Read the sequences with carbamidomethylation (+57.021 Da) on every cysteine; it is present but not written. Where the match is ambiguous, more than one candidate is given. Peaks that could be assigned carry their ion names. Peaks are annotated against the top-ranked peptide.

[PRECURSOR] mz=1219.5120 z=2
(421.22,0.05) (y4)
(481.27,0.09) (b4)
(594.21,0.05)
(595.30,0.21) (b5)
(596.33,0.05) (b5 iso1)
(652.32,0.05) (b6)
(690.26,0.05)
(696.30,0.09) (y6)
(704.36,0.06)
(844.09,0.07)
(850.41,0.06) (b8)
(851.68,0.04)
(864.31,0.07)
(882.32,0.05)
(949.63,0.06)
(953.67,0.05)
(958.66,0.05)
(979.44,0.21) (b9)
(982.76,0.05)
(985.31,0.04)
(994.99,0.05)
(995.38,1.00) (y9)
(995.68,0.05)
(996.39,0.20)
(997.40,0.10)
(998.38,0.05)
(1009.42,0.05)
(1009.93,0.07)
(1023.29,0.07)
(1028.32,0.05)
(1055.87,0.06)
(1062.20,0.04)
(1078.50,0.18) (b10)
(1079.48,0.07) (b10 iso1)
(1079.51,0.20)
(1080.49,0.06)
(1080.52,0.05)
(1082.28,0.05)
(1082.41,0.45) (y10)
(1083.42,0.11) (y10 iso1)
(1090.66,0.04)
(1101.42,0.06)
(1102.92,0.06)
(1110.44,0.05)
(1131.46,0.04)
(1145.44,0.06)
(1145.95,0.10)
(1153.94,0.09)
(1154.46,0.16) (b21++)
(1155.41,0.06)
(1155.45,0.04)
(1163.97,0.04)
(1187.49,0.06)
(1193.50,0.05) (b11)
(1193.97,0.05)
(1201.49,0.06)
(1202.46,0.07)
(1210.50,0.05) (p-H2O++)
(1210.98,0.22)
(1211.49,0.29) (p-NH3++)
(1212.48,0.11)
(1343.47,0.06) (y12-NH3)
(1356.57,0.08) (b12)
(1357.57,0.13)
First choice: HITENGPTEVDYSPSDM[Oxidation]QDSSL, confident
PTMs: oxidation on M17; Formula: C100H152N26O43S; Error: -5.4 ppm; Explained intensity: 52%; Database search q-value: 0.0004; Source protein: Microtubule-associated protein 1B (MAP1B, P46821); Measured neutral mass: 2437.009 Da; Residues the ladder does not order: H1-E4, P7-T8, P14-D16, M17-Q18, D19-S21

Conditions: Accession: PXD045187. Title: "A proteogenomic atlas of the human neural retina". Taxon: Homo sapiens. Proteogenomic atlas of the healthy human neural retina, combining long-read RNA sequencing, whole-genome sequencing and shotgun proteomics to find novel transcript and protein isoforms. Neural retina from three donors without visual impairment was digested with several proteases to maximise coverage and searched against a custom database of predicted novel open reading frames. Sample details: material: neural retina; clinical group: healthy (no visual impairment). Proteins were digested with chymotrypsin. These spectra were measured on timsTOF Pro 2. MS2 resolution: low (0.5 m/z tolerance).